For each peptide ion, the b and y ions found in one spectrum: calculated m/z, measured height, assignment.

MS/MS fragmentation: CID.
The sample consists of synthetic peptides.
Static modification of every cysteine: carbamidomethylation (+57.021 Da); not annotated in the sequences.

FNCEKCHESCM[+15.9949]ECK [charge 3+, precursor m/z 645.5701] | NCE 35
837.30:100% [y12++]
814.78:46% [b12++]
830.28:43% [y6]
596.73:39% [b9++]
894.80:36% [b13++]
553.21:31% [b8++]
757.28:27% [y11++]
692.76:22% [y10++]
307.14:21% [y2]
959.33:19% [y7]
488.69:17% [b7++]
262.12:13% [b2]
628.71:12% [y9++]
548.70:10% [y8++]
743.25:9% [y5]
422.15:7% [b3]
551.19:5% [b4]
839.32:5% [b6]
750.26:5% [b11++]
976.38:5% [b7]
583.22:4% [y4]
679.29:4% [b5]
480.17:4% [y7++]
676.74:2% [b10++]
1096.39:2% [y8]
436.19:2% [y3]
1105.42:1% [b8]
372.13:1% [y5++]
1256.42:1% [y9]
1192.45:1% [b9]
1352.48:1% [b10]
340.15:1% [b5++]
1384.51:1% [y10]
292.11:1% [y4++]

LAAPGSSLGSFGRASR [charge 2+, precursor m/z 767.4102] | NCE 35
639.83:100% [y13++]
675.35:40% [y14++]
710.87:14% [y15++]
1359.70:11% [b15]
601.32:7% [b13++]
837.43:6% [y8]
636.84:5% [b14++]
693.38:5% [y6]
1278.65:5% [y13]
333.19:5% [y3]
519.28:4% [y10++]
1201.63:4% [b13]
591.30:4% [y12++]
475.76:4% [y9++]
546.31:4% [y5]
1045.53:4% [b12]
680.35:4% [b15++]
950.52:4% [y9]
562.79:4% [y11++]
1037.55:3% [y10]
697.39:3% [b8]
1181.60:2% [y12]
780.41:2% [y7]
256.17:2% [b3]
1124.58:2% [y11]
584.30:2% [b7]
1272.67:2% [b14]
754.41:2% [b9]
988.51:2% [b11]
497.27:1% [b6]
489.29:1% [y4]
410.24:1% [b5]
262.15:1% [y2]
419.22:1% [y8++]
1349.69:1% [y14]
841.44:1% [b10]
353.22:1% [b4]
1420.73:1% [y15]

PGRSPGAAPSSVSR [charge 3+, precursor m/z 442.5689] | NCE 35
316.67:100% [y6++]
347.69:85% [b8++]
632.34:56% [y6]
694.36:50% [b8]
535.28:16% [y5]
623.33:13% [b7]
312.17:11% [b7++]
352.19:9% [y7++]
448.25:9% [y4]
396.21:9% [b9++]
614.82:6% [y13++]
361.22:3% [y3]
276.65:2% [b6++]
703.37:2% [y7]
483.24:2% [b11++]
262.15:1% [y2]
398.21:1% [b4]
552.29:1% [b6]
576.29:1% [b13++]
464.75:1% [y10++]
311.18:1% [b3]
387.71:1% [y8++]
175.12:1% [y1]
268.15:1% [y5++]
416.22:1% [y9++]
508.26:1% [y11++]
495.27:1% [b5]
155.08:1% [b2]
586.31:1% [y12++]
774.41:1% [y8]
248.14:1% [b5++]
199.61:1% [b4++]
831.43:1% [y9]
878.45:1% [b10]
224.63:1% [y4++]
181.11:1% [y3++]
791.42:1% [b9]
156.09:1% [b3++]
1064.55:1% [b12]
928.48:1% [y10]

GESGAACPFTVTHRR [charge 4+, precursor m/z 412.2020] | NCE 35
487.25:100% [y13+++]
507.29:92% [y8++]
338.53:36% [y8+++]
458.23:11% [y12+++]
458.76:11% [y7++]
187.07:10% [b2]
391.87:7% [y9+++]
385.23:7% [y6++]
473.20:5% [b6]
622.82:4% [y10++]
439.23:3% [y11+++]
569.33:3% [y4]
491.23:3% [b14+++]
633.23:3% [b7]
587.30:2% [y9++]
285.17:2% [y4++]
658.34:2% [y11++]
402.16:2% [b5]
334.70:1% [y5++]
274.10:1% [b3]
175.12:1% [y1]
331.12:1% [b4]
331.22:1% [y2]
530.26:1% [y14+++]
468.28:1% [y3]
686.85:1% [y12++]
223.47:1% [y5+++]
156.76:1% [y3+++]
668.40:1% [y5]
306.18:1% [y7+++]
257.15:1% [y6+++]
166.11:1% [y2++]
190.45:1% [y4+++]
730.28:1% [b8]
730.36:1% [y13++]